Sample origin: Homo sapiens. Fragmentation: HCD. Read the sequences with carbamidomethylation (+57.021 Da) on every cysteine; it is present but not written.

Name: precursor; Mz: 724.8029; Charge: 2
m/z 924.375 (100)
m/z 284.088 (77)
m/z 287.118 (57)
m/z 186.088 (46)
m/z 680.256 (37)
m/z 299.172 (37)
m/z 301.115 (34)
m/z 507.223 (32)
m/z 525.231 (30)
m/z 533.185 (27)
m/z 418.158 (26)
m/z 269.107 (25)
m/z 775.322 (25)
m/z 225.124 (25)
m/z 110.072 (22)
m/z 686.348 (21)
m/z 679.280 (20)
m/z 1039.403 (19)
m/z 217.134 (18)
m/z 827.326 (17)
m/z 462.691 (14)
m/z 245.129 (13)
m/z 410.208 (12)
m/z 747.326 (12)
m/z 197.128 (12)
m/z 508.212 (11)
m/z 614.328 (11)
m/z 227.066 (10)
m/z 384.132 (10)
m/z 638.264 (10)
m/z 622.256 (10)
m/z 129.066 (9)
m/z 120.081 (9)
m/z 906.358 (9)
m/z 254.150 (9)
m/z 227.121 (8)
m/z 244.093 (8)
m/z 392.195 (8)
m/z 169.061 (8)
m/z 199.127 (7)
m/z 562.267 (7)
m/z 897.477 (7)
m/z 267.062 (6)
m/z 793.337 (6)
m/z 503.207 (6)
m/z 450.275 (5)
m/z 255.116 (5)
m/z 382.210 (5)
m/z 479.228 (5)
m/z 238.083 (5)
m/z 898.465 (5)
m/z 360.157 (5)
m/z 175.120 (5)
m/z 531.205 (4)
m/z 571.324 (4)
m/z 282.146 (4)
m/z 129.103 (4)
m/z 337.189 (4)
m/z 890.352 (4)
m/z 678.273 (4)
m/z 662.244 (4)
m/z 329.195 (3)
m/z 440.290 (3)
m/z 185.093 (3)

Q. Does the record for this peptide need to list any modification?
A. Yes. To report: cyclisation to pyroglutamate on the N-terminus.

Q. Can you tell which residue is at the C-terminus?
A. That is methionine (M).

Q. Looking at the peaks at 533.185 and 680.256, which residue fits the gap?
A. Gap: 147.071 | Match: phenylalanine (F) | Residue mass: 147.068

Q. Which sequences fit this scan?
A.
  (pyro)-QLGQDPFFDMHM [99%]

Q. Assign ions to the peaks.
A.
* 924.375 = y(7)
* 287.118 = y(2)
* 186.088 = int. GQ
* 680.256 = y(5)
* 299.172 = int. LGQ
* 301.115 = int. GQD
* 507.223 = b(5)-H2O
* 525.231 = b(5)
* 533.185 = y(4)
* 418.158 = y(3)
* 269.107 = y(2)-H2O
* 775.322 = int. PFFDMH
* 225.124 = b(2)
* 110.072 = immonium H
* 1039.403 = y(8)
* 217.134 = int. PF-CO
* 827.326 = y(6)
* 462.691 = y(7)++
* 245.129 = int. PF
* 410.208 = b(4)
* 197.128 = a(2)
* 384.132 = int. DMH
* 638.264 = int. PFFDM
* 120.081 = immonium F
* 906.358 = y(7)-H2O
* 254.150 = a(3)
* 244.093 = int. QD
* 392.195 = b(4)-H2O
* 382.210 = a(4)
* 360.157 = int. DPF
* 531.205 = int. FDMH
* 282.146 = b(3)
* 662.244 = y(5)-H2O

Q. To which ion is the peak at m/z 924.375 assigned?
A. mz=924.375; ion=y(7); description=the last 7 residues (PFFDMHM), charge 1+

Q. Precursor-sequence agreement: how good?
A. Calculated m/z 724.8023 implies an error of +0.8 ppm.

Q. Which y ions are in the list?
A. y2, y3, y4, y5, y6, y7 and y8.